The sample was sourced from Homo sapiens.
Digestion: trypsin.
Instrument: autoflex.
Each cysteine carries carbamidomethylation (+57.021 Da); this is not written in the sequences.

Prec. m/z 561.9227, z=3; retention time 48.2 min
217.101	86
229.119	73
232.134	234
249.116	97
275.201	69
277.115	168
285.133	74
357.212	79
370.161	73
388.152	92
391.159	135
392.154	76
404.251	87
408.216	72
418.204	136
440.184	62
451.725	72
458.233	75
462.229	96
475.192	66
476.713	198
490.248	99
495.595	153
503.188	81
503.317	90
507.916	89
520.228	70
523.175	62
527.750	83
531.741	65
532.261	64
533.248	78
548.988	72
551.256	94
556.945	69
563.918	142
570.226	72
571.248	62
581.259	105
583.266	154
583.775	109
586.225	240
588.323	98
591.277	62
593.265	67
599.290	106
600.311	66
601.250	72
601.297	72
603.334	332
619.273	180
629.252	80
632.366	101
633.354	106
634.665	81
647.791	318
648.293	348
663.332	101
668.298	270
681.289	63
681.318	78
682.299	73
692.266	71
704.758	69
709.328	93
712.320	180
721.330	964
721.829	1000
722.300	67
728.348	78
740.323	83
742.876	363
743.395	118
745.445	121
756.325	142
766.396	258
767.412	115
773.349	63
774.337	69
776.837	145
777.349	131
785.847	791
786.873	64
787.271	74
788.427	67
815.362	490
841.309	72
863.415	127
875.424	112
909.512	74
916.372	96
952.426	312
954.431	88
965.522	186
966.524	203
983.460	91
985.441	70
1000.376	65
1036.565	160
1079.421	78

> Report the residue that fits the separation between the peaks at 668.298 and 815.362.
The peaks are 147.064 apart, matching phenylalanine (F) with residue mass 147.068.

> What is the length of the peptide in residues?
14 residues.

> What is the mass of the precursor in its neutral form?
1682.746 Da [(m/z − 1.00728) × 3].

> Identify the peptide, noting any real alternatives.
IEFENVHFSYADGR
Estimated confidence: 99%

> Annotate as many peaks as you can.
391.16: int(FEN), 418.20: y4, 476.71: y8++, 581.26: y5, 583.27: y10++, 647.79: y11++, 648.29: y11++ 13C, 668.30: y6, 712.32: y12-H2O++, 721.33: y12++, 721.83: y12++ 13C, 776.84: y13-H2O++, 777.35: y13-NH3++, 785.85: y13++, 815.36: y7, 952.43: y8

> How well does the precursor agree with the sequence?
Calculation gives m/z 561.9302, hence an error of -13.4 ppm.